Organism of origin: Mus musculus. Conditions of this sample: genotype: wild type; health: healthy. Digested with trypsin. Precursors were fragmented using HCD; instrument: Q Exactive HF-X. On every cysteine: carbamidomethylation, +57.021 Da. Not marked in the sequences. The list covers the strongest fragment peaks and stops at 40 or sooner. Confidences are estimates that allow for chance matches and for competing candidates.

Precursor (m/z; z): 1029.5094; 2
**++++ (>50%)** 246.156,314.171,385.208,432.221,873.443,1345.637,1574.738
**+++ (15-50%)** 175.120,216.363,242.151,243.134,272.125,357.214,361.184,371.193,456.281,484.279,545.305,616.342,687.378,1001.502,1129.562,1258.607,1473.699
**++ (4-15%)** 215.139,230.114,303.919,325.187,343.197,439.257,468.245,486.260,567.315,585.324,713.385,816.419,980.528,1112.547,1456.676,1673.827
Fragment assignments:
175.12	y1+
215.14	a2+
230.11	int(TQ)
242.15	int(AAV)
243.13	b2+
246.16	y2+
272.13	int(EAA)
314.17	b3+
343.20	int(AAVT)
357.21	a4+
361.18	y3+
371.19	int(EAAV)
385.21	b4+
432.22	y4+
456.28	a5+
484.28	b5+
545.31	y5+
567.32	b6-H2O+
585.32	b6+
616.34	y6+
687.38	y7+
713.39	b7+
816.42	y8+
873.44	y9+
1001.50	y10+
1129.56	y11+
1258.61	y12+
1345.64	y13+
1456.68	y14-NH3+
1473.70	y14+
1574.74	y15+
Possible peptides:
#1 LEAAVTQSEQQGEAALADAR (0.99)
Modifications: none | Chemical formula: C84H140N26O34 | Matched intensity: 92% | Bonds covered: 18 of 19 | Precursor neutral mass: 2057.004 Da | Residues the ladder does not order: L1-E2